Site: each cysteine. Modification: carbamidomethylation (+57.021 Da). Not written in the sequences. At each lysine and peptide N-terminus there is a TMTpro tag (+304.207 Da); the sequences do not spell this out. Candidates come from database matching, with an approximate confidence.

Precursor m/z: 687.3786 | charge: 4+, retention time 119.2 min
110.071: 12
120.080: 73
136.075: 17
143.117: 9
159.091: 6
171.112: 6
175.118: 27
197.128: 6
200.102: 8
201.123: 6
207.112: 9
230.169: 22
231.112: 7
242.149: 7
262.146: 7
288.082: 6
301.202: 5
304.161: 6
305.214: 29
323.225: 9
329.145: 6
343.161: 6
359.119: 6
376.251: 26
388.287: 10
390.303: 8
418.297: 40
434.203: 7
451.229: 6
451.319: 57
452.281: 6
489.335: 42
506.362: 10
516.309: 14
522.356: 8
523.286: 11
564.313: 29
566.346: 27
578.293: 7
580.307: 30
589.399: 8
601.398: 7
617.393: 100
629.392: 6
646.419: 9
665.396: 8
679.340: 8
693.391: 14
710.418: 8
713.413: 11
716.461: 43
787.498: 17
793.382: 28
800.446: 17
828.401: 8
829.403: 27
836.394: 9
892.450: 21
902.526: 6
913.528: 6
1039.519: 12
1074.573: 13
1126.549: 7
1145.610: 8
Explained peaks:
617.393 b3
120.080 immonium F
451.319 y1
716.461 b4
489.335 b2
418.297 b1
305.214 intact tag
566.346 y2
800.446 y4
787.498 b5
1074.573 b8
713.413 y3
143.117 int VA-CO
1145.610 b9
200.102 int AQ
390.303 a1
589.399 a3
242.149 int QL
201.123 int LS
913.528 y5
359.119 int ADDG
288.082 int DDG
902.526 b6
171.112 int VA
Candidate: LAQVADDGAFTAGLAQLSFDK
Probability correct: 99%
Alternatives: none
Molecular formula: C111[13C]14H198N26[15N]4O38
Calculated monoisotopic mass: 2745.4834 Da
Mass error: +0.7 ppm
Explained intensity: 53%
Bond coverage: 13 of 20
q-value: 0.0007
From protein: HEAT repeat-containing protein 5A (Heatr5a, Q5PRF0)
Residues: 881-901
Organism: Mus musculus
Observed mass: 2745.485 Da
Residues the ladder does not order: D7-G8, F10-Q16

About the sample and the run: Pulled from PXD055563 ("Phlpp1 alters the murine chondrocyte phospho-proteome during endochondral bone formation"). The sample was taken from Mus musculus. Sample details: material: chondrocytes; extract: total protein (unenriched); fraction: 09. Digestion protease: trypsin. Spectra were acquired on Orbitrap Fusion Lumos.